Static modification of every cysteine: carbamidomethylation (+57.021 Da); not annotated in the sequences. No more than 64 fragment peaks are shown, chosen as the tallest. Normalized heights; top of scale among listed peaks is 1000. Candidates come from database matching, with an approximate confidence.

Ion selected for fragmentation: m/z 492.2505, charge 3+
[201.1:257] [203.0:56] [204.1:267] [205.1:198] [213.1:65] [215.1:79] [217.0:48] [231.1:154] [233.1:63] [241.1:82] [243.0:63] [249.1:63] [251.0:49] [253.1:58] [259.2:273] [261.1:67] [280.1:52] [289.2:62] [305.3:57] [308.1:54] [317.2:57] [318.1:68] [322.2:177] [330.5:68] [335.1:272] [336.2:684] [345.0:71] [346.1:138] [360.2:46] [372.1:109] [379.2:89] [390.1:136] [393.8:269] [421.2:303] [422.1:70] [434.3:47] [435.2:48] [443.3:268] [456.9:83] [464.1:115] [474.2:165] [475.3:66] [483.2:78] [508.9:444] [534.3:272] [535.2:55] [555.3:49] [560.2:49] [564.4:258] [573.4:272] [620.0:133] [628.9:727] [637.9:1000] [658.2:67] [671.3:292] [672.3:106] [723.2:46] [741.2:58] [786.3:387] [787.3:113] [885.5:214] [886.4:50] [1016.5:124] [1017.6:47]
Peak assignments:
322.2	y2 +FR
421.2	y3 +V
534.3	y4 +I
786.3	y6 +DH
885.5	y7 +V
443.3	y7^2+
1016.5	y8 +M
508.9	y8^2+
573.4	y9^2+ +E
637.9	y10^2+ +E
201.1	b2 +SL
564.4	y9-H2O^2+
628.9	y10-H2O^2+
336.2	y5^2+ or b6-H2O^2+
393.8	y6^2+ or b7-H2O^2+
671.3	y5 or b6-H2O
422.1	y3 13C
535.2	y4 13C
787.3	y6 13C
886.4	y7 13C
1017.6	y8 13C
Peptide candidates:
1. SLEEMVDHIVFR	99%
Formula: C65H103N17O20S
Theoretical neutral mass: 1473.7286 Da
Bond coverage: 8 of 11
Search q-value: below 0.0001
Taxon: Bacillus subtilis
Precursor neutral mass: 1473.730 Da

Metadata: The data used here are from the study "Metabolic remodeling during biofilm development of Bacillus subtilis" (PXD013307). Sample from Bacillus subtilis subsp. subtilis NCIB 3610 = ATCC 6051 = DSM 10. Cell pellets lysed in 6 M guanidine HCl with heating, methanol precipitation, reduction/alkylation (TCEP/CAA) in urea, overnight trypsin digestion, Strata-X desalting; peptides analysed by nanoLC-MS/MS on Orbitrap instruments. Conditions of this sample: strain: NCIB 3610; material: pellicle biofilm cells; time: 32 h. Proteolytic enzyme: trypsin. Fragmentation type: HCD. Fragment m/z values are accurate only to about 0.5.